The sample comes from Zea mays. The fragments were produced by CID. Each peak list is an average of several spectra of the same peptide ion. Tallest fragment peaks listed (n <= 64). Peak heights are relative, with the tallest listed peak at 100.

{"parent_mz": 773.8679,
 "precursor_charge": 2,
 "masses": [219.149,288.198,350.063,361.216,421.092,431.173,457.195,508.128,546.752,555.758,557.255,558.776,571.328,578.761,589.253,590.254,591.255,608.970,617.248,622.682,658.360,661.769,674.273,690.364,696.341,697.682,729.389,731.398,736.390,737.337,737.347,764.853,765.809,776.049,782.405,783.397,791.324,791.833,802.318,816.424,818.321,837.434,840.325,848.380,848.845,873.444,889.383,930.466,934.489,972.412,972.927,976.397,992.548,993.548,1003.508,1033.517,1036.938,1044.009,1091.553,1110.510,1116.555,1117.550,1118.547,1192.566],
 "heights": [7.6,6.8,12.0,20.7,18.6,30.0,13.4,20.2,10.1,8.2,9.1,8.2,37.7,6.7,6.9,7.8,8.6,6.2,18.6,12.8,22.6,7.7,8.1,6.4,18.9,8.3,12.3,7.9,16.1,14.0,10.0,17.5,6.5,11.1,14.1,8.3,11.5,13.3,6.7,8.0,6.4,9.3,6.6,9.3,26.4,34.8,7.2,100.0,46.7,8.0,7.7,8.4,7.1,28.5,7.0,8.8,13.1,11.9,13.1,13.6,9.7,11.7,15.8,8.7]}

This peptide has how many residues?
14 amino acid residues.

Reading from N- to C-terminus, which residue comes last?
Arginine (R).

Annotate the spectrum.
930.466 = y9; 571.328 = y4; 873.444 = y8; 431.173 = b4; 658.360 = y5; 617.248 = b5; 764.853 = parent-H2O++; 1118.547 = y10 iso2; 729.389 = y6; 1117.550 = y10 iso1; 1116.555 = y10; 976.397 = b10; 558.776 = y10++; 674.273 = b6; 816.424 = y7; 589.253 = a5; 288.198 = y2; 818.321 = b8

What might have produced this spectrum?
{"ISDDWGGSASPWIR": "very high, 99%"}

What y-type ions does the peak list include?
y2, y4, y5, y6, y7, y8, y9 and y10.

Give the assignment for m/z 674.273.
The peak at m/z 674.273 comes from b6, that is, the first 6 residues (ISDDWG), charge 1+.

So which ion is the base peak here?
m/z 930.466 is identified as y9, representing the last 9 residues (GGSASPWIR), charge 1+.